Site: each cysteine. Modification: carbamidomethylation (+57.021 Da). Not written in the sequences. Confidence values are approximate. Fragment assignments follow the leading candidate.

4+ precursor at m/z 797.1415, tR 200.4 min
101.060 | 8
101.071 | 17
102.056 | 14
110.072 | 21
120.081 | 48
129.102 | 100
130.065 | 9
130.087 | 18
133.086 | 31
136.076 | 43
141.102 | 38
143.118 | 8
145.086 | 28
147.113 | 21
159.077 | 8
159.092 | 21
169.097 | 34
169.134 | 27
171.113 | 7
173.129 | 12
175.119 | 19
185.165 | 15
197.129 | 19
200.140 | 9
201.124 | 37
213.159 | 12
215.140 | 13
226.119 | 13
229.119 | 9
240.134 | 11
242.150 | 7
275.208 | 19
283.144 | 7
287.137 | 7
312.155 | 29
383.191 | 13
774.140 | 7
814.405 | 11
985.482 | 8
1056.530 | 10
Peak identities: y1-H2O 129.102; imm(F) 120.081; imm(Y) 136.076; a2 141.102; b2 169.097; internal-PVD 312.155; y1 147.113; imm(W) 159.092; y2 275.208; y1-NH3 130.087; imm(Q) 101.071; imm(E) 102.056; b4 383.191; y6 814.405; y8 1056.530; internal-TGQ 287.137
Proposed sequence: APVDITGQFEKWGEEEAELNKNFYDKK (prob. 60%) / something else (prob. 40%)

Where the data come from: Sample from Homo sapiens. The sample: material: peripheral blood mononuclear cells; treatment: inflammatory stimulation; extract: cytoplasmic protein fraction; method: Q Exactive, shotgun LC-MS/MS. The proteins had been digested by trypsin. Dissociation method: HCD.